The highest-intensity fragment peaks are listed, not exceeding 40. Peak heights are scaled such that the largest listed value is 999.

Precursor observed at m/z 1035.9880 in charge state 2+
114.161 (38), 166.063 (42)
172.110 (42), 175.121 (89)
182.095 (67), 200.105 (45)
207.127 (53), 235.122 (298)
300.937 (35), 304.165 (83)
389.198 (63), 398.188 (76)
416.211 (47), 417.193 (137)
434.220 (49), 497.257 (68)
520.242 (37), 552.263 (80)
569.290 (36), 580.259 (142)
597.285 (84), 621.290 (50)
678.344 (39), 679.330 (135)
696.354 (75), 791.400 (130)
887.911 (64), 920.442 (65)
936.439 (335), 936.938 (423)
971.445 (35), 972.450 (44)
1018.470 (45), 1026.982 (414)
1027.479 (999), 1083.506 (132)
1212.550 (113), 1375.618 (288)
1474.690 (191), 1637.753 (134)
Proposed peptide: QAPHYVYEYEGLTSEER [0.99]
Mods: none | Chemical formula: C92H131N23O32 | Monoisotopic mass: 2069.9330 Da | Matched intensity: 93% | Backbone bonds with an ion: 13 of 16 | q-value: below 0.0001 | Neutral mass: 2069.961 Da | Residues the ladder does not order: Q1-A2, G11-L12, S14-E15
Ions assigned: y1 (175.121), y2 (304.165), y4 (520.242), y5 (621.290), y7 (791.400), y8 (920.442), y9 (1083.506), y10 (1212.550), y11 (1375.618), y12 (1474.690), y13 (1637.753), y14^2 (887.911), y15^2 (936.439), b2 (200.105), b4 (434.220), b5 (597.285), b6 (696.354), b2-H2O (182.095), b4-H2O (416.211), b4-NH3 (417.193), b5-NH3 (580.259), b6-H2O (678.344), b6-NH3 (679.330), b8-NH3 (971.445), a2 (172.110), a5 (569.290), precursor-H2O^2 (1026.982), precursor-NH3^2 (1027.479), int PH-CO (207.127), int PH (235.122), int PHY (398.188), int PHYV (497.257), y15^2 iso1 (936.938)

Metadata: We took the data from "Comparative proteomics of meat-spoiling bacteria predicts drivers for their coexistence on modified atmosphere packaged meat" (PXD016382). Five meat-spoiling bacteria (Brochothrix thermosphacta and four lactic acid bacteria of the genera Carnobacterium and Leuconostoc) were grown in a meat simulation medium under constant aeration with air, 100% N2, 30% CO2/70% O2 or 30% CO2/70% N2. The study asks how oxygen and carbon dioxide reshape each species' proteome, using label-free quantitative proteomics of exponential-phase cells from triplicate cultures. Sample details: material: bacterial cells; medium: meat simulation medium; time: exponential growth phase. The peptides result from digestion with trypsin. Data were collected with HCD fragmentation on Q Exactive HF-X.